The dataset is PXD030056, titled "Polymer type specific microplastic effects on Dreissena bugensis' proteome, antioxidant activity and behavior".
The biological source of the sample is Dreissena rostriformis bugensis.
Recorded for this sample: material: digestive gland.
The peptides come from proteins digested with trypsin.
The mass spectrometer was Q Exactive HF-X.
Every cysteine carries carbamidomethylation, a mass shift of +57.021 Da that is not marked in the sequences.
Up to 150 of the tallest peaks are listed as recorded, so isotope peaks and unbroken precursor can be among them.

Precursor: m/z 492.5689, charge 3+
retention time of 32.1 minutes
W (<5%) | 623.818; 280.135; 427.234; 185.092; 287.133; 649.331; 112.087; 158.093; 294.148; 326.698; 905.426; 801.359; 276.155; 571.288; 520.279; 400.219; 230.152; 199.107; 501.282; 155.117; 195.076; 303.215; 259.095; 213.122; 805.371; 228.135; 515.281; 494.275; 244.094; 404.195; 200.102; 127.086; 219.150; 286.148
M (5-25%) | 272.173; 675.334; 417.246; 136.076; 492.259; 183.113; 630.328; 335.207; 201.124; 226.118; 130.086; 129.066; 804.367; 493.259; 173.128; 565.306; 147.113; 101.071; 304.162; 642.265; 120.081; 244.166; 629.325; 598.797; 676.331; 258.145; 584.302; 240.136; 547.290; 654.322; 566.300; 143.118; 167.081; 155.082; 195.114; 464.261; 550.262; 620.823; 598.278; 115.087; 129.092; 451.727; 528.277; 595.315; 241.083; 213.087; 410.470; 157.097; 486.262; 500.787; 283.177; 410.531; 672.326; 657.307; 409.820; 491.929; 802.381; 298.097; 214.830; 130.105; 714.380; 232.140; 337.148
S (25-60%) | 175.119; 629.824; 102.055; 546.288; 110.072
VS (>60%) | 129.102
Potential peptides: {"AGNKEATEEELER": "almost certain, 99%"}
PTMs: none
Chemical formula: C59H98N18O26
Theoretical neutral mass: 1474.6900 Da
Precursor error: -3.4 ppm
Backbone bonds with an ion: 8 of 12
Protein match: Cullin family profile domain-containing protein (DPMN_143886, A0A9D4GDW0)
Residues: 453-465
Precursor neutral mass: 1474.685 Da
Order taken from the database: A1-G2, N3-A6
Fragment assignments:
- 101.071: a(2)
- 102.055: E immonium
- 112.087: R-NH3 immonium
- 129.066: b(2)
- 158.093: y(1)-NH3
- 175.119: y(1)
- 286.148: b(6)²⁺
- 287.133: y(2)-NH3
- 304.162: y(2)
- 400.219: y(3)-NH3
- 417.246: y(3)
- 528.277: y(4)-H2O
- 546.288: y(4)
- 547.290: y(4) isotope
- 571.288: b(6)
- 654.322: b(7)-H2O
- 672.326: b(7)
- 675.334: y(5)
- 801.359: b(8)
- 804.367: y(6)
- 805.371: y(6) isotope
- 905.426: y(7)